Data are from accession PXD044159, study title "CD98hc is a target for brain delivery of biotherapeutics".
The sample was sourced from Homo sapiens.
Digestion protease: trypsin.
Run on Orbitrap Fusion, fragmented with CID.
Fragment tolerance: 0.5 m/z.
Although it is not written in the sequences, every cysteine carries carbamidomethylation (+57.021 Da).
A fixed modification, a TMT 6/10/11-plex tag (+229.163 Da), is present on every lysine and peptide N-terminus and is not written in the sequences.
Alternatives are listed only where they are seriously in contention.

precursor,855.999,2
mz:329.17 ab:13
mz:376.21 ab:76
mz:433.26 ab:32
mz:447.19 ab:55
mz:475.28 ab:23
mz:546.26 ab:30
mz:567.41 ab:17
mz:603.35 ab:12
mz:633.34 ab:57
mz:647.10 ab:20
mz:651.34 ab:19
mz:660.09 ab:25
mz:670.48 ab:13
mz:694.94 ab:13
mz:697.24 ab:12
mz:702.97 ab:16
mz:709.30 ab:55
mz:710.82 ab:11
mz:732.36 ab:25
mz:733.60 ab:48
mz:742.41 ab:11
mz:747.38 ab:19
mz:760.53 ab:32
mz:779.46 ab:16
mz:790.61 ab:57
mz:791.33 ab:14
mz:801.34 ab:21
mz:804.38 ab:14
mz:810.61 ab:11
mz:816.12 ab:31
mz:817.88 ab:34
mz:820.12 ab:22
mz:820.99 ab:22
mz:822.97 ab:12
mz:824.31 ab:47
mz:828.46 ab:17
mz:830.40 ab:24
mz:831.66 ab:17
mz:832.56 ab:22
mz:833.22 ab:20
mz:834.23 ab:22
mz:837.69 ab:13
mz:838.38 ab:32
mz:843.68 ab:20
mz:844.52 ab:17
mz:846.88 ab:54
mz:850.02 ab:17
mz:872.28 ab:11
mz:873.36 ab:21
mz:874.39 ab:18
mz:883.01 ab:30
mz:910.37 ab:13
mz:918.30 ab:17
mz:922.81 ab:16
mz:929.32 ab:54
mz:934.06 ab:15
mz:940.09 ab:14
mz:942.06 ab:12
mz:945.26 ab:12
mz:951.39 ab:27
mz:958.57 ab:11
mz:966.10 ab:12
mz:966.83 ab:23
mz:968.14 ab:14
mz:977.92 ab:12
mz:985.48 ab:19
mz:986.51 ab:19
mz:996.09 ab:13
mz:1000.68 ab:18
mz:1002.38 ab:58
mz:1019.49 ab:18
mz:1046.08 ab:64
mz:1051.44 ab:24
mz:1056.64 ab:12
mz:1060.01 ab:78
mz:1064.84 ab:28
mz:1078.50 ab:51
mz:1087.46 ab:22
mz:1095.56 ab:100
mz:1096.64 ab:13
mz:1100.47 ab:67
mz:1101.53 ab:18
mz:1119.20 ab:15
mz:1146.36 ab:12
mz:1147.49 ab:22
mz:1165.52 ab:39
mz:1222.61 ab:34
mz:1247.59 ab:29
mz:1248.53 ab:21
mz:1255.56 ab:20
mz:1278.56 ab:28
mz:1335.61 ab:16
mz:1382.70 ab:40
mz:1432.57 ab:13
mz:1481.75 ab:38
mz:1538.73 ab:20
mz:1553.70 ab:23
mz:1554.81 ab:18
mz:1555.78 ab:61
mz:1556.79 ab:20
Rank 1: VCGTLLEYLGK
Conf.: very high
Mods: only the fixed ones
Chemical formula: C72[13C]8H133N15[15N]2O21S
Theoretical neutral mass: 1709.9792 Da
Share of listed intensity explained: 24%
Source protein: SPRY domain-containing protein 3 (SPRYD3, Q8NCJ5)
Position in protein: 228-238
Species: Homo sapiens
Order not shown by the fragments: G3-T4
Fragment assignments: b(1) = 329.17, y(1) = 376.21, y(2) = 433.26, y(3) = 546.26, b(4) = 647.10, y(4) = 709.30, a(5) = 732.36, b(5)-H2O = 742.41, y(5) = 838.38, precursor-H2O²⁺ = 846.88, b(6) = 873.36, y(6) = 951.39, b(7) = 1002.38, b(8)-H2O = 1147.49, y(8) or b(8) = 1165.52, y(9) = 1222.61, b(9) = 1278.56, b(10) = 1335.61, y(10) = 1382.70